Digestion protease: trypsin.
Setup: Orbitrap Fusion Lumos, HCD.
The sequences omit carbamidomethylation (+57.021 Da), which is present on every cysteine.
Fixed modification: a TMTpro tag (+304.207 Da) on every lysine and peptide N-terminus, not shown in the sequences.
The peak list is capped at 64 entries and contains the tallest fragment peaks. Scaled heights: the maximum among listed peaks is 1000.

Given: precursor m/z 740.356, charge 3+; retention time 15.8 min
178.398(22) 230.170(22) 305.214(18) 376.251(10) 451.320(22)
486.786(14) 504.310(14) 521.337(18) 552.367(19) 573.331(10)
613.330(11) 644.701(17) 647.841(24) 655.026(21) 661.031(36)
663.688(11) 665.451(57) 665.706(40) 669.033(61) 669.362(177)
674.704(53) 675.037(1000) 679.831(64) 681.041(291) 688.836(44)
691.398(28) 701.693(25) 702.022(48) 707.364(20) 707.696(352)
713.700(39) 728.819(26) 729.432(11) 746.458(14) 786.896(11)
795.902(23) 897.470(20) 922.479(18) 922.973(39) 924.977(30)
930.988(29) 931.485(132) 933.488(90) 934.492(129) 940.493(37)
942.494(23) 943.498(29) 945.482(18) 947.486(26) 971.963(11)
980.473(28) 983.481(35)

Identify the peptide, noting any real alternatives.
AQS[+79.9663]RS[+79.9663]RECDITK, probability 99%

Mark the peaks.
305.214 whole tag, 376.251 b1, 451.320 y1, 504.310 b2, 552.367 y2, 573.331 b3-H3PO4, 613.330 y7++, 647.841 y8-H3PO4++, 665.451 y3, 707.696 precursor-H3PO4+++, 728.819 b9-H3PO4++, 729.432 b4-H3PO4

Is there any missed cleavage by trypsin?
The missed-cleavage count is 2, with no cut after R4 and R6.

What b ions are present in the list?
b1 and b2.